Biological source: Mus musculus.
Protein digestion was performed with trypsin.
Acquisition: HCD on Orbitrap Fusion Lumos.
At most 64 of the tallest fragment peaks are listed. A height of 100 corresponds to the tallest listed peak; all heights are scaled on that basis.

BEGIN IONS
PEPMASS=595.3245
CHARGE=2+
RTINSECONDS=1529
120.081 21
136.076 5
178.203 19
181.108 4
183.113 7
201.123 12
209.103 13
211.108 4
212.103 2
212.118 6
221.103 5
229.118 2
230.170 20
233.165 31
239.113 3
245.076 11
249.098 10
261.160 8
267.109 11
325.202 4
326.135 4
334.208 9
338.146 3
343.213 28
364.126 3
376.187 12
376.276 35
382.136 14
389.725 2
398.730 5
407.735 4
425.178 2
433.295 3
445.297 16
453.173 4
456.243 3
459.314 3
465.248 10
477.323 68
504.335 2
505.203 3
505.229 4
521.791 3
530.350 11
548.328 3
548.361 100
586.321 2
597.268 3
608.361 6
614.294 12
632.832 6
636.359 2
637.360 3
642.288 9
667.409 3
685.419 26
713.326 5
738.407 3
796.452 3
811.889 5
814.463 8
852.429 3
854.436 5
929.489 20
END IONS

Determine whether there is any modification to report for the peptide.
Yes, as follows: a TMT 6/10/11-plex tag on K8.

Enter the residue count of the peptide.
Residue count: 8.

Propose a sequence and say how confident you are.
FIDEHATK[TMT6plex] (99%)

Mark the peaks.
548.361 y3+, 477.323 y2+, 376.276 y1+, 233.165 a2+, 343.213 y4++, 685.419 y4+, 120.081 Imm-F, 929.489 y6+, 230.170 whole tag, 382.136 int DEH, 209.103 int HA, 376.187 b3+, 614.294 a5+, 201.123 int ID-CO, 530.350 y3-H2O+, 267.109 int EH, 245.076 int DE, 465.248 y6++, 249.098 int EH-H2O, 334.208 y4-H2O++, 642.288 b5+, 814.463 y5+, 261.160 b2+, 398.730 y5-H2O++, 713.326 b6+, 453.173 int DEHA, 181.108 int HA-CO, 505.229 b4+, 407.735 y5++, 667.409 y4-H2O+, 796.452 y5-H2O+, 459.314 y2-H2O+, 456.243 y6-H2O++, 338.146 int EHA, 364.126 int DEH-H2O, 521.791 y7++, 239.113 int EH-CO, 586.321 prec-H2O++, 229.118 int ID

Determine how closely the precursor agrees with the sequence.
From the calculated m/z, 595.3244, an error of +0.2 ppm follows.

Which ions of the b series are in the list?
b2, b3, b4, b5 and b6.